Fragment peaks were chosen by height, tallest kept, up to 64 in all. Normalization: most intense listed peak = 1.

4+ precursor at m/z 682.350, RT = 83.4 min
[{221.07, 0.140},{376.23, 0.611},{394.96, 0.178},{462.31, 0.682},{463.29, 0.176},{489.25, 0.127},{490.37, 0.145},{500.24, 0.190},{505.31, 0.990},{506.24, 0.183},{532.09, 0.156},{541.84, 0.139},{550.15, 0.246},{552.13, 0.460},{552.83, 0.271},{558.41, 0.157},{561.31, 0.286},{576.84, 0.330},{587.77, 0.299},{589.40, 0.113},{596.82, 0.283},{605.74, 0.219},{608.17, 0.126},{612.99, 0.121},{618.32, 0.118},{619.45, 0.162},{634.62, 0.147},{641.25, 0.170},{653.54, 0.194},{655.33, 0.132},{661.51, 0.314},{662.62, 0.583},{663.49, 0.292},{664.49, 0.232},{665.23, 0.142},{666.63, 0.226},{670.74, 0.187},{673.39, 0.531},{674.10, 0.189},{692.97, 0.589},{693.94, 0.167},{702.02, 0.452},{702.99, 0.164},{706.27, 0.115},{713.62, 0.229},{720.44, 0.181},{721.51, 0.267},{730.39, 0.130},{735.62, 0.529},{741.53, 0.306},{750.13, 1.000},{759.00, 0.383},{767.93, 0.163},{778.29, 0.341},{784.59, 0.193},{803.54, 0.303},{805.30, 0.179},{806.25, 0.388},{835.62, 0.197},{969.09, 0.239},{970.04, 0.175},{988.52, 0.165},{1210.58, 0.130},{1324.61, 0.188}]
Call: YLSSVSSQETQGGPLAPM[+15.9949]TGTIEK[+229.1629]
Match confidence: fairly high
PTMs: oxidation on M18 and a TMT 6/10/11-plex tag on K24; Intensity explained: 29%; Bond coverage: 9 of 23; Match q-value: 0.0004; Residues whose order the peaks leave open: Y1-V5, S6-Q11, P14-L15, P17-T21
Annotated peaks:
y(1)	376.23
y(2)	505.31
y(3)	618.32
y(8)^2	561.31
y(11)^2	702.02
y(12)^2	730.39
y(13)^2	759.00
b(5)	550.15
b(11)	1210.58
b(12)^2	634.62
b(13)	1324.61
b(13)^2	662.62
b(15)^2	767.93
b(16)^2	803.54
b(7)-H2O	706.27
y(2) 13C	506.24

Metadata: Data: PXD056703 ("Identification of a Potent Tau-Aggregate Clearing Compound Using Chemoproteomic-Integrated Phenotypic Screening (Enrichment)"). The sample was taken from Homo sapiens. Conditions of this sample: strain: SH-SY5Y; material: cell lysate; extract: streptavidin enrichment of probe-labelled proteins. The digesting enzyme was trypsin. The spectra come from Orbitrap Fusion Lumos, and fragmentation was by CID. Low-resolution MS/MS; allow 0.5 m/z on fragment masses.